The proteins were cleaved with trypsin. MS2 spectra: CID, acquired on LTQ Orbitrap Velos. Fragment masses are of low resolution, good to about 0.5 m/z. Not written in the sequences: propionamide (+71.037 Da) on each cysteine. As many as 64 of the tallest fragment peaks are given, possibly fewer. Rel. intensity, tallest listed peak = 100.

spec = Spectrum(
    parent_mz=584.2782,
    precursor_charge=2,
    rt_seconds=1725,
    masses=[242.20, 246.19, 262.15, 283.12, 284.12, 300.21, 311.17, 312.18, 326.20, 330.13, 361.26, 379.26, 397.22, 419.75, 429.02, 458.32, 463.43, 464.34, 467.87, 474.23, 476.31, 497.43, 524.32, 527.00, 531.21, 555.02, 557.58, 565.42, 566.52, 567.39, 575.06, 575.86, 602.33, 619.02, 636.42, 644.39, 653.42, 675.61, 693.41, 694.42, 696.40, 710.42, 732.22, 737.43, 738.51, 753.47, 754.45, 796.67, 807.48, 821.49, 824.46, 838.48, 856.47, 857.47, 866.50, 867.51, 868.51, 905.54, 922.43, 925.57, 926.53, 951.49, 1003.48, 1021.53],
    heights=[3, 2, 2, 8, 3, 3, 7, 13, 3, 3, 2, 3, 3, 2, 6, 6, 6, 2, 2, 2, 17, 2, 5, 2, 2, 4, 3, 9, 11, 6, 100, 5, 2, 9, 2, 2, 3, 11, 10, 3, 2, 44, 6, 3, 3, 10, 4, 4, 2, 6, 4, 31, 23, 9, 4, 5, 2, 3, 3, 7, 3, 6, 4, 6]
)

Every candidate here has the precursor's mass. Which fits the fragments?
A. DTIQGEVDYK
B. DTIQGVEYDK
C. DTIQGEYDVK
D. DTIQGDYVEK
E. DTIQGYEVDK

C
The b and y ion matches total 12 for A, 11 for B, 16 for C, 10 for D and 13 for E.

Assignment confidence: 0.99
Matched peaks:
246.19 y2
312.18 b3-H2O
361.26 y3
419.75 y7(2+)
458.32 b4
476.31 y8(2+)
524.32 y4
575.06 precursor-H2O(2+)
636.42 y5-NH3
644.39 b6
653.42 y5
693.41 y6-NH3
694.42 y6-NH3 iso1
710.42 y6
807.48 b7
821.49 y7-NH3
838.48 y7
922.43 b8
951.49 y8
1003.48 b9-H2O
1021.53 b9